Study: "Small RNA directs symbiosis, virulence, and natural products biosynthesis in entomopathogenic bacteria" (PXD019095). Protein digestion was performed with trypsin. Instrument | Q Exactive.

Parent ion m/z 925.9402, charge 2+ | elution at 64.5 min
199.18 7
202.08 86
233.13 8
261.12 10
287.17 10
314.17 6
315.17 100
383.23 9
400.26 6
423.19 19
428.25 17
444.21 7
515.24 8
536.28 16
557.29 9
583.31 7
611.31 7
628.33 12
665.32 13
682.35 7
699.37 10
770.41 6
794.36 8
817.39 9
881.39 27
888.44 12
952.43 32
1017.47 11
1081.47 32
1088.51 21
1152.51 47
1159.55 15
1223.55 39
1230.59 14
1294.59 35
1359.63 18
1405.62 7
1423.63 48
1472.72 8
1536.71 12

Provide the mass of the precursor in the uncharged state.
Subtract 1.00728 from the m/z and multiply the result by 2: 1849.866 Da.

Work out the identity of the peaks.
423.19,y_3 +M[Oxidation]EK
536.28,y_4 +L
665.32,y_5 +E
794.36,y_6 +E
881.39,y_7 +S
952.43,y_8 +A
1081.47,y_9 +E
1152.51,y_10 +A
1223.55,y_11 +A
1294.59,y_12 +A
1423.63,y_13 +E
1536.71,y_14 +I
202.08,b_2 +SN
315.17,b_3 +L
428.25,b_4 +I
557.29,b_5 +E
628.33,b_6 +A
699.37,b_7 +A
770.41,b_8 +A
817.39,y_7-CH4SO
888.44,y_8-CH4SO
1017.47,y_9-CH4SO
1088.51,y_10-CH4SO
1159.55,y_11-CH4SO
1230.59,y_12-CH4SO
1359.63,y_13-CH4SO
1405.62,y_13-H2O
1472.72,y_14-CH4SO
611.31,b_6-NH3
682.35,b_7-NH3
287.17,a_3
400.26,a_4
233.13,LM[Oxidation]-CO internal
261.12,LM[Oxidation] internal
314.17,IEA internal

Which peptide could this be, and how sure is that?
1) SNLIEAAAEASEELM[Oxidation]EK (confident, 99%)

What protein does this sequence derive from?
Elongation factor G (fusA, Q7N9B2), residues 220 to 236.